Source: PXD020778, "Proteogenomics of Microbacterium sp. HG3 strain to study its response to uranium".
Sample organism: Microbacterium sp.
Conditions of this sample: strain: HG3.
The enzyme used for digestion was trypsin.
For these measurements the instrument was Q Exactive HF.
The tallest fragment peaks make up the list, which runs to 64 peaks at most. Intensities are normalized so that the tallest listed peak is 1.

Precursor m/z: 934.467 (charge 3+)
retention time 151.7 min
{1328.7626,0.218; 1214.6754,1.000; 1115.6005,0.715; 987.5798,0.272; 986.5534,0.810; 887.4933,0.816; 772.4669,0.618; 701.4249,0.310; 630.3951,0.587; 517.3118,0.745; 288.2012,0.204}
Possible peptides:
#1 YQEGEEPAEDAAALIVEVDAALTQLR | fairly high, 90%
Theoretical neutral mass: 2800.3767 Da | Matched intensity: 92% | Measured neutral mass: 2800.379 Da
Assigned peaks:
{1328.7626,0.218 "none"; 1214.6754,1.000 "y11"; 1115.6005,0.715 "y10"; 987.5798,0.272 "none"; 986.5534,0.810 "y9"; 887.4933,0.816 "y8"; 772.4669,0.618 "y7"; 701.4249,0.310 "y6"; 630.3951,0.587 "y5"; 517.3118,0.745 "y4"; 288.2012,0.204 "y2"}